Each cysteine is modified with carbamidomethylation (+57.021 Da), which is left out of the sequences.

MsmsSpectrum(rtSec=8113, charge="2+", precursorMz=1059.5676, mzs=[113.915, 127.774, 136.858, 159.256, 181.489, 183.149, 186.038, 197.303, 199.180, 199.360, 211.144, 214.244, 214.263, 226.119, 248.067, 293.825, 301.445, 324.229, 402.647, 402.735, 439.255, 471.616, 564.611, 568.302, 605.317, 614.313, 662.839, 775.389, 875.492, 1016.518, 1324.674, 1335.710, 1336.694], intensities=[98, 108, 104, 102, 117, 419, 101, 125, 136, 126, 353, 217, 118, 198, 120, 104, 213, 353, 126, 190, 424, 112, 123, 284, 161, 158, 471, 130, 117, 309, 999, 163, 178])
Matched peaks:
1324.674  y12
662.839  y12^2
439.255  internal-PILD
324.229  b3
1016.518  y9
605.317  y5
614.313  y11^2
199.180  a2
Sequence: ILPILDEPPNPTNVEESLK, probability 85%; anything else, probability 15%
Precursor mass error: -2.3 ppm; Matched intensity: 43%; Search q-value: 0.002; Neutral mass: 2117.121 Da; Residues the ladder does not order: I1-P3, I4-E7, P9-N10, P11-V14, E15-K19

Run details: Sample organism: Sus scrofa domesticus. Protease used: trypsin. Peptides were fragmented with HCD and the spectra were recorded on Q Exactive HF.